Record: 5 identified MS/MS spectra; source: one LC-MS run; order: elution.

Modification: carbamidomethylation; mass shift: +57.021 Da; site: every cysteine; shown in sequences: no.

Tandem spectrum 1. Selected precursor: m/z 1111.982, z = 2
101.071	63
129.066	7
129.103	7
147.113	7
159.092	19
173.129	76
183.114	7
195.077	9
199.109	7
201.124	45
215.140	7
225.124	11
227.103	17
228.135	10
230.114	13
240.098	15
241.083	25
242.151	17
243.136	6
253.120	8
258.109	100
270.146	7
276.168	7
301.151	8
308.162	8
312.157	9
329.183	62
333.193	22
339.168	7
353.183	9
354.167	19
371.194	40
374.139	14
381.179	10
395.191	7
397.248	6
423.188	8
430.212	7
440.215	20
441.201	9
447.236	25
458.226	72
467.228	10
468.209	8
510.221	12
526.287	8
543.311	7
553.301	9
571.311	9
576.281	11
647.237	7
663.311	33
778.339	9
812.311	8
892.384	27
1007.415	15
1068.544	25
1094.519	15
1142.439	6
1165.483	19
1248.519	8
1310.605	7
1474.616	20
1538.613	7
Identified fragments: 101.07 -> Imm-Q | 129.10 -> y1-18 | 147.11 -> y1 | 159.09 -> Imm-W | 173.13 -> a2 | 183.11 -> b2-18 | 199.11 -> internal PE-28 | 201.12 -> b2 | 215.14 -> internal EL-28 | 225.12 -> internal EL-18 | 227.10 -> internal PE | 228.14 -> internal LN | 230.11 -> internal QE-28 | 240.10 -> internal QE-18 | 242.15 -> internal LQ | 243.14 -> internal EL | 258.11 -> internal QE | 312.16 -> b3-17 | 329.18 -> b3 | 333.19 -> y2 | 353.18 -> internal LQE-18 | 371.19 -> internal LQE | 374.14 -> internal PEM[+15.9949] | 430.21 -> y3-17 | 440.22 -> b4-18 | 441.20 -> b4-17 | 447.24 -> y3 | 458.23 -> b4 | 553.30 -> b5-18 | 571.31 -> b5 | 576.28 -> y4 | 647.24 -> internal PEM[+15.9949]GTD | 663.31 -> y5 | 778.34 -> y6 | 892.38 -> y7 | 1007.42 -> y8 | 1165.48 -> y10 | 1248.52 -> y11-64 | 1474.62 -> y13-64 | 1538.61 -> y13
Best candidate: SLQELNPEM[+15.9949]GTDNDSENWK - very strong

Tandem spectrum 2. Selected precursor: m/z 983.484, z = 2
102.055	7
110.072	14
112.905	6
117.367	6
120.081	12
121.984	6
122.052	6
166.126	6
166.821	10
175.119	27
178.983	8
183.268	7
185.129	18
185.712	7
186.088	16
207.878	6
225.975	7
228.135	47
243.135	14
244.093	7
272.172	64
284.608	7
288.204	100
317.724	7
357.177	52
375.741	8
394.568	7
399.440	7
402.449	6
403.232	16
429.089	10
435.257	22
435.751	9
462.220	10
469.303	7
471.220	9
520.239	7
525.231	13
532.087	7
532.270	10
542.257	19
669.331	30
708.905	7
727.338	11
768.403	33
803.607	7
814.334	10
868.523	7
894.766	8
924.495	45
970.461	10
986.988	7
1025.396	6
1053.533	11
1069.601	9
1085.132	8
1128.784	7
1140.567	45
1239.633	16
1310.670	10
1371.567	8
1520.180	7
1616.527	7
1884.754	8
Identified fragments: 102.06 -> Imm-E | 110.07 -> Imm-H | 175.12 -> y1 | 186.09 -> internal NA | 228.14 -> b2 | 243.14 -> internal LE | 244.09 -> internal EN | 288.20 -> y2 | 357.18 -> b3 | 403.23 -> y3 | 471.22 -> b4 | 525.23 -> b5-17 | 532.27 -> y4 | 542.26 -> b5 | 669.33 -> y5 | 727.34 -> b7 | 768.40 -> y6 | 924.50 -> y8 | 1053.53 -> y9 | 1140.57 -> y10 | 1239.63 -> y11 | 1310.67 -> y12
Best candidate: [+43.0058]-ALENANAVSEGVVHEDLR - very strong

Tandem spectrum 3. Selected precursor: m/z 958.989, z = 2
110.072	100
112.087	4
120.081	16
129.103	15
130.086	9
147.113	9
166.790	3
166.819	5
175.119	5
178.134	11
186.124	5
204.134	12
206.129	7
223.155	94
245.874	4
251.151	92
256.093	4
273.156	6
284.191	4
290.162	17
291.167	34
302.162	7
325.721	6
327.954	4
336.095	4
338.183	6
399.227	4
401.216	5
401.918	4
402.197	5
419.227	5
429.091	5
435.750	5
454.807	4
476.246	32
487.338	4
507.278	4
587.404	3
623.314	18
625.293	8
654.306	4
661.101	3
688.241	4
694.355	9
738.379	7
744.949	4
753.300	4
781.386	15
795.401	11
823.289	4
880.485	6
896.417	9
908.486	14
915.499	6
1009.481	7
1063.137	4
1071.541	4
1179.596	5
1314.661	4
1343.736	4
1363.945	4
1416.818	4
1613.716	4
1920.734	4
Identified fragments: 110.07 -> Imm-H | 120.08 -> Imm-F | 129.10 -> y1-18 | 130.09 -> y1-17 | 147.11 -> y1 | 186.12 -> y2-18 | 204.13 -> y2 | 223.16 -> a2 | 251.15 -> b2 | 273.16 -> y3-18 | 291.17 -> y3 | 338.18 -> b3 | 399.23 -> internal GIID | 401.22 -> y4-18 | 402.20 -> y4-17 | 419.23 -> y4 | 476.25 -> y5 | 623.31 -> y6 | 625.29 -> b6 | 694.36 -> y7 | 738.38 -> b7 | 781.39 -> y8 | 795.40 -> b8 | 880.49 -> a9 | 896.42 -> y9 | 908.49 -> b9 | 1179.60 -> y12
Best candidate: HLSTGELGIIDSAFGQSGK - very strong

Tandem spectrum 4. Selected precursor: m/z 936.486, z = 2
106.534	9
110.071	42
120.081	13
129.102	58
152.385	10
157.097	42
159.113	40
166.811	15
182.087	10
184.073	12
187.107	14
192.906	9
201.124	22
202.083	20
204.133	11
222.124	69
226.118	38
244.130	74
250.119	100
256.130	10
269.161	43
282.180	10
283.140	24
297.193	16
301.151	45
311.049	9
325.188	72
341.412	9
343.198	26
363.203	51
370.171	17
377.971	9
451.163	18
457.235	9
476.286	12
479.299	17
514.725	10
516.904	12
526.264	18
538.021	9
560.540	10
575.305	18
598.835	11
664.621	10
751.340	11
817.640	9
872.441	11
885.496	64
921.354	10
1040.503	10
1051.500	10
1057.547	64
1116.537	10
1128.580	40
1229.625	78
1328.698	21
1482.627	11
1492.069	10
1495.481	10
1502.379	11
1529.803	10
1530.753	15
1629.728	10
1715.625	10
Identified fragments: 110.07 -> Imm-H | 129.10 -> a1 | 157.10 -> b1 | 159.11 -> internal SV-28 | 184.07 -> internal NS-18 | 187.11 -> internal SV | 201.12 -> internal VT | 202.08 -> internal NS | 226.12 -> b2-18 | 244.13 -> b2 | 269.16 -> y2 | 283.14 -> internal SVN-18 | 301.15 -> internal SVN | 325.19 -> b3-18 | 343.20 -> b3 | 479.30 -> y4 | 526.26 -> b5-18 | 872.44 -> b9 | 885.50 -> y7 | 1057.55 -> y9 | 1128.58 -> y10 | 1229.63 -> y11 | 1328.70 -> y12
Best candidate: [+43.0058]-LSVNSVTAGDYSRPLHI - very strong

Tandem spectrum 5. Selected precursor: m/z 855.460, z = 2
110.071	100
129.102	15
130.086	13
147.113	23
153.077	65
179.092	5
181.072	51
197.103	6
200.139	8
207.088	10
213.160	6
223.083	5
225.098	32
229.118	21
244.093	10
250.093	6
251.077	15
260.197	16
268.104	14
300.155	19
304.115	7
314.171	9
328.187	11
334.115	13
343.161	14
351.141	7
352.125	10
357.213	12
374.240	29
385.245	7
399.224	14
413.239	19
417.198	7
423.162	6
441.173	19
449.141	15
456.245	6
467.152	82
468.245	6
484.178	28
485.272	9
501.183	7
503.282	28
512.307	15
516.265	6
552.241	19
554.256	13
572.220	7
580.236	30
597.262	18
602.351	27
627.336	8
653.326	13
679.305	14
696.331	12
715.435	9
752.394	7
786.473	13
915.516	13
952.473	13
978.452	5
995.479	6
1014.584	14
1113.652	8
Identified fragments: 110.07 -> Imm-H | 129.10 -> y1-18 | 130.09 -> y1-17 | 147.11 -> y1 | 153.08 -> a1 | 181.07 -> b1 | 213.16 -> internal LV | 229.12 -> internal DL | 244.09 -> internal EN | 250.09 -> b2-18 | 260.20 -> y2 | 268.10 -> b2 | 300.16 -> internal VEA | 304.12 -> internal STD | 314.17 -> internal EAI | 328.19 -> internal DLV | 343.16 -> internal VEN | 351.14 -> b3-18 | 357.21 -> y3-17 | 374.24 -> y3 | 399.22 -> internal VVEA | 413.24 -> internal VEAI | 417.20 -> internal STDL | 456.25 -> internal IVEN | 484.18 -> b4 | 485.27 -> y4-18 | 503.28 -> y4 | 597.26 -> b5 | 602.35 -> y5 | 696.33 -> b6 | 715.44 -> y6 | 786.47 -> y7 | 915.52 -> y8 | 995.48 -> b9 | 1014.58 -> y9 | 1113.65 -> y10
Best candidate: [+43.0058]-HSTDLVVEAIVENLK - very strong

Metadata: Sample origin: Homo sapiens. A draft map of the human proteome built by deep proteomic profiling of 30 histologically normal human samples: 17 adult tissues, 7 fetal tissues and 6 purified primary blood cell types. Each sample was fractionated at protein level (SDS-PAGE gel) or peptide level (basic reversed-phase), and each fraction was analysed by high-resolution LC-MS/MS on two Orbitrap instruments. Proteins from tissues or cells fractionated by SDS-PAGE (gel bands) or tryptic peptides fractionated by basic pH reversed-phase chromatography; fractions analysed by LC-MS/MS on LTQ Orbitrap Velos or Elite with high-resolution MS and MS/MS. The sample: clinical group: histologically normal; time: adult; material: monocytes; extract: basic reversed-phase peptide fractionation; method: basic reversed-phase fractionation, LTQ Orbitrap Velos; fraction: 22. Peptide fragmentation: HCD.